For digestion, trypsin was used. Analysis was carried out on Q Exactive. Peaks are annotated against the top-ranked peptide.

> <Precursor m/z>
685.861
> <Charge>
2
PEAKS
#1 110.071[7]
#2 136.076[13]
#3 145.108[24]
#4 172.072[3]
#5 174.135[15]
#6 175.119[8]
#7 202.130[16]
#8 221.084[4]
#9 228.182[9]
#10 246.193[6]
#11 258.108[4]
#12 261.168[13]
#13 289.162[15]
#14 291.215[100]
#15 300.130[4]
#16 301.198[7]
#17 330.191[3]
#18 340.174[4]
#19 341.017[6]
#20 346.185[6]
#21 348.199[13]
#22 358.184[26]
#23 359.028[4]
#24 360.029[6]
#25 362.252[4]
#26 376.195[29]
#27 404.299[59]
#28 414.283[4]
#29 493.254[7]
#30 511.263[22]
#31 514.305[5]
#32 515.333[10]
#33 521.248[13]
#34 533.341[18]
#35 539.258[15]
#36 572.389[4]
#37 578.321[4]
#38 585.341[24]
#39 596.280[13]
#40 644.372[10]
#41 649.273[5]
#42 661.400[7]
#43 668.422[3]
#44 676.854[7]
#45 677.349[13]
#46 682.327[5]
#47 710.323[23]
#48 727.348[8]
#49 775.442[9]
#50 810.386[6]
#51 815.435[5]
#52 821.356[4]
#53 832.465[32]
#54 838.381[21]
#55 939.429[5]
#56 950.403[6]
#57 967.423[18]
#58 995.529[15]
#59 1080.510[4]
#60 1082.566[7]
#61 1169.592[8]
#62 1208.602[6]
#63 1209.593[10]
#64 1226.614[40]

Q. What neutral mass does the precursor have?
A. 1369.707 Da, i.e. (m/z − 1.00728) × 2.

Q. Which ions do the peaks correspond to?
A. 291.215 = y1 | 404.299 = y2 | 533.341 = y3 | 661.400 = y4 | 775.442 = y5 | 832.465 = y6 | 995.529 = y7 | 1082.566 = y8 | 1169.592 = y9 | 202.130 = b1 | 289.162 = b2 | 376.195 = b3 | 539.258 = b4 | 596.280 = b5 | 710.323 = b6 | 838.381 = b7 | 967.423 = b8 | 1080.510 = b9 | 515.333 = y3-H2O | 644.372 = y4-NH3 | 815.435 = y6-NH3 | 358.184 = b3-H2O | 521.248 = b4-H2O | 821.356 = b7-NH3 | 950.403 = b8-NH3 | 174.135 = a1 | 261.168 = a2 | 348.199 = a3 | 511.263 = a4 | 682.327 = a6 | 810.386 = a7 | 939.429 = a8 | 676.854 = prec-H2O++ | 677.349 = prec-NH3++ | 172.072 = internal GN | 258.108 = internal QE | 300.130 = internal GNQ | 136.076 = Y immonium | 145.108 = cleaved tag

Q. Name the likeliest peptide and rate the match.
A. (+144.10)-GSSYGNQELK(+144.10) (99%)

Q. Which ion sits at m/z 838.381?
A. m/z 838.381: b7, the first 7 residues (GSSYGNQ), charge 1+.